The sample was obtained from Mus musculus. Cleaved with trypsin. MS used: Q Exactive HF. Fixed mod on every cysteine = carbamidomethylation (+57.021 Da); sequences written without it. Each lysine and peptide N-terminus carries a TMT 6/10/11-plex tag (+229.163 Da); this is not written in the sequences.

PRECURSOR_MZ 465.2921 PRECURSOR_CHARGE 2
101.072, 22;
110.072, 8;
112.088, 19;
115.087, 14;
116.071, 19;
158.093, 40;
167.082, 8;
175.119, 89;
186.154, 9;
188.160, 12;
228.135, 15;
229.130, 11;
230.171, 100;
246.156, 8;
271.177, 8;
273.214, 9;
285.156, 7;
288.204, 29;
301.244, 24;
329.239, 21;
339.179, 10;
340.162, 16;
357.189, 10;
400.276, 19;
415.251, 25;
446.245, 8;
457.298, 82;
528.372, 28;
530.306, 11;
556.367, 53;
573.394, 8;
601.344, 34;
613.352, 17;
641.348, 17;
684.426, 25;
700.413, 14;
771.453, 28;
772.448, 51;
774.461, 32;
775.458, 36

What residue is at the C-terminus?
R = arginine.

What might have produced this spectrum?
VAGVQAR
Reliability: 0.99
Competing matches: none

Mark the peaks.
cleaved tag	230.17
y1	175.12
b3	457.30
b4	556.37
y1-NH3	158.09
y6	601.34
a4	528.37
b5	684.43
a1	301.24
immonium Q	101.07
b1	329.24
b2	400.28
immonium R-NH3	112.09
internal-VQ	228.14
y5	530.31
y2-NH3	229.13
y3-NH3	357.19
y2	246.16
internal-GVQ	285.16

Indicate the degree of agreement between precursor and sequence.
We calculate m/z 465.2901, so the error is +4.2 ppm.

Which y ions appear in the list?
y1, y2, y5 and y6.

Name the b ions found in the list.
b1, b2, b3, b4 and b5.